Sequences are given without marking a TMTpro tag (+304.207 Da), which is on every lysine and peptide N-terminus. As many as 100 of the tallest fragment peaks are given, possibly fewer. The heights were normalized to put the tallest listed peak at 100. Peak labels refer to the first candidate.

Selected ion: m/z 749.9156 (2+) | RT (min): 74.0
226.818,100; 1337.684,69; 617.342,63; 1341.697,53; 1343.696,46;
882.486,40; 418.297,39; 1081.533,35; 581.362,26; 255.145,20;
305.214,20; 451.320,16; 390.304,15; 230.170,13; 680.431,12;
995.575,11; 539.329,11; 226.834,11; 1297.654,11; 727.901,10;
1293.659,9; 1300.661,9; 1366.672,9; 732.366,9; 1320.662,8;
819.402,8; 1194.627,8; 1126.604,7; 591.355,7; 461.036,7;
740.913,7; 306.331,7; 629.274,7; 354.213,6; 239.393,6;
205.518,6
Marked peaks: 255.145 = y2-NH3, 305.214 = tag ion, 390.304 = a1, 418.297 = b1, 581.362 = b2, 617.342 = y5, 680.431 = b3, 732.366 = y6, 740.913 = precursor-H2O^2, 819.402 = y7, 882.486 = b5, 995.575 = b6, 1081.533 = y9, 1126.604 = b7
ID: IYVSDIMTPR
How sure: very strong, 99%
Not ruled out: n/a
Modified residues: only the fixed ones
Error: -1.3 ppm
Intensity explained: 42%
Cleavages seen: 7 of 9
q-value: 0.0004
Source protein: Mg2+ and Co2+ transporter (corB, Q6MP82)
Species: Bdellovibrio bacteriovorus
Neutral mass: 1497.817 Da
Residues whose order the peaks leave open: T8-R10

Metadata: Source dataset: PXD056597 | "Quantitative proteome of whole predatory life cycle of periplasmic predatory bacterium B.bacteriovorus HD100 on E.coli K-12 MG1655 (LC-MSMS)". Organism(s): Bdellovibrio bacteriovorus HD100. The sample: strain: HD100 and K-12 MG1655; material: cell pellet; genotype: wild type; medium: Ca/HEPES buffer. Cleavage enzyme: trypsin. The instrument was Orbitrap Fusion Lumos.